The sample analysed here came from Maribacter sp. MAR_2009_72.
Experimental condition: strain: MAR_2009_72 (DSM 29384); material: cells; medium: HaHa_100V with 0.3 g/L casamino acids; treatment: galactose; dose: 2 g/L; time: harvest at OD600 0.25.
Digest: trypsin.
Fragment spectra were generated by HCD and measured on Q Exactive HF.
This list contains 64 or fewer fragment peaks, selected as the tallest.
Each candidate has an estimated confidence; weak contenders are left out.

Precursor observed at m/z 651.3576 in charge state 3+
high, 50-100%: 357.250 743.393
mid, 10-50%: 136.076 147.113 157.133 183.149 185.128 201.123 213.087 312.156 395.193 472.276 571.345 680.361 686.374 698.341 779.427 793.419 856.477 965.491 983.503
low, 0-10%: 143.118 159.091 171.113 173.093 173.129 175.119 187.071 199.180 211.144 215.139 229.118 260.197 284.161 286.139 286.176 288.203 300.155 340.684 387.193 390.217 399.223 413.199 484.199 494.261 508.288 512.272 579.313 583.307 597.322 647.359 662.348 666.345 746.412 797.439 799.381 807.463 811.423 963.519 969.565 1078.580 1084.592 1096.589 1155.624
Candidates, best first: {"LATPDVTVADLIGDVDPIK": "very high, 99%"}
Elemental formula: C87H146N20O30 | Calculated mass: 1951.0514 Da | Matched intensity: 77% | Cleavages seen: 14 of 18 | Neutral mass: 1951.051 Da | Residues whose order the peaks leave open: L1-A2, P4-V6, T7-V8
Peak identities:
int. VA-CO	143.118
y1	147.113
a2	157.133
int. VA	171.113
int. AT	173.093
int. VT-CO	173.129
int. PI-CO	183.149
b2	185.128
int. AD	187.071
int. VT	201.123
int. PI	211.144
int. PD	213.087
int. DL	229.118
y2	260.197
int. VAD	286.139
b3	286.176
int. ADL	300.155
int. PDV	312.156
y3	357.250
int. VADL	399.223
y4	472.276
int. PDVTV	512.272
y5	571.345
b6-H2O	579.313
int. PDVTVA	583.307
b6	597.322
b7-H2O	680.361
y6	686.374
y7	743.393
b8-H2O	779.427
b8	797.439
y8	856.477
b10-H2O	965.491
y9	969.565
b10	983.503
b11-H2O	1078.580
y10	1084.592
b11	1096.589
y11	1155.624